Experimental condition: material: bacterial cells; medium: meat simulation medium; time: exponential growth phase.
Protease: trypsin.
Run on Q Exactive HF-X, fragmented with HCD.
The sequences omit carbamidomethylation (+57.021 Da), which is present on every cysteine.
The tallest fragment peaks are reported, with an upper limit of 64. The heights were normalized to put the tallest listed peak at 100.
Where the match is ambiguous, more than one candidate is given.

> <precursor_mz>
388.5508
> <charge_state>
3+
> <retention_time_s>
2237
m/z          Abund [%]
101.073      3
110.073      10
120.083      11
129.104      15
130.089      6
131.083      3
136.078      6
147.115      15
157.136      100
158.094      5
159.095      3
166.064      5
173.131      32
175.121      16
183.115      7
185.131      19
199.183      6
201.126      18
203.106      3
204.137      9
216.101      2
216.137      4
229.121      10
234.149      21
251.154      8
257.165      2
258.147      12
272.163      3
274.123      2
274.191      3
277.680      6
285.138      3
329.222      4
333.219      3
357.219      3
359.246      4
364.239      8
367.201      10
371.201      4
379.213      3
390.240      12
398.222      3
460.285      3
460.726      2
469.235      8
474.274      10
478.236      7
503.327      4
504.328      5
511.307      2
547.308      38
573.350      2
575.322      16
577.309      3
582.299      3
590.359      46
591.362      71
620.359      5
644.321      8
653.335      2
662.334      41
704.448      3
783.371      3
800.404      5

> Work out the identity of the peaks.
y1 147.115
y2 204.137
y3 367.201
y5 582.299
y6 653.335
y7 800.404
y8^2 469.235
b3 364.239
b4 511.307
y1-H2O 129.104
y1-NH3 130.089
y4-NH3 478.236
y7-NH3 783.371
y8-NH3^2 460.726
a2 199.183
imm(Q) 101.073
imm(H) 110.073
imm(F) 120.083
imm(Y) 136.078

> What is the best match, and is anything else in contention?
#1 LIHFASQYGK | 99%
Probable co-eluting peptide: AISLGVSK/2 at m/z 387.74, with b2 185.131, y2 234.149, b3 272.163, y3 333.219, y4 390.240, y5 503.327, y6 590.359